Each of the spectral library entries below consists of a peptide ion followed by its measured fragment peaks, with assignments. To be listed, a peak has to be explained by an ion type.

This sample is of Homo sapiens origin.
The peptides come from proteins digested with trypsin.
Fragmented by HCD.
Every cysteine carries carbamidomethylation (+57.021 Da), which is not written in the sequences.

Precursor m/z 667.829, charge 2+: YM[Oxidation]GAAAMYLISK
• pico 136.076 intens. 100 immonium Y
• pico 129.103 intens. 44 y1-H2O
• pico 1024.551 intens. 44 y10
• pico 234.146 intens. 32 y2
• pico 311.105 intens. 32 b2
• pico 147.113 intens. 27 y1
• pico 825.456 intens. 23 y7
• pico 247.108 intens. 18 b2-CH4SO
• pico 347.228 intens. 11 y3
• pico 460.314 intens. 10 y4
• pico 896.490 intens. 9 y8
• pico 754.413 intens. 8 y6
• pico 276.102 intens. 7 M[Oxidation]GA internal
• pico 623.372 intens. 6 y5
• pico 130.087 intens. 6 y1-NH3
Match confidence: 99%

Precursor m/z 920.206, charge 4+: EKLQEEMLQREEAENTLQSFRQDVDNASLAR
• pico 916.195 intens. 100 precursor-NH3^4+ iso1
• pico 915.944 intens. 89 precursor-NH3^4+
• pico 915.694 intens. 53 precursor-H2O^4+
• pico 1140.878 intens. 45 y29^3+
• pico 240.135 intens. 45 b2-H2O
• pico 1103.186 intens. 30 y28^3+
• pico 1060.499 intens. 23 y27^3+
• pico 371.230 intens. 18 b3
• pico 1017.497 intens. 16 y26^3+
• pico 631.353 intens. 11 y6
• pico 258.145 intens. 10 b2
• pico 887.936 intens. 10 y30^4+
• pico 974.482 intens. 9 y25^3+
• pico 353.218 intens. 8 b3-H2O
• pico 888.194 intens. 7 y30^4+ iso1
• pico 967.993 intens. 6 y17^2+
• pico 893.103 intens. 6 y23^3+
• pico 175.120 intens. 6 y1
• pico 930.799 intens. 5 y24^3+
• pico 1068.031 intens. 5 y19^2+
• pico 850.423 intens. 5 y22^3+
• pico 845.442 intens. 4 y8
• pico 1032.513 intens. 4 y18^2+
• pico 860.440 intens. 4 y15^2+
• pico 803.898 intens. 4 y14^2+
• pico 910.971 intens. 3 y16^2+
• pico 1016.482 intens. 3 b25^3+
• pico 481.278 intens. 3 b4-H2O
• pico 1197.066 intens. 3 y21^2+
Match confidence: 99%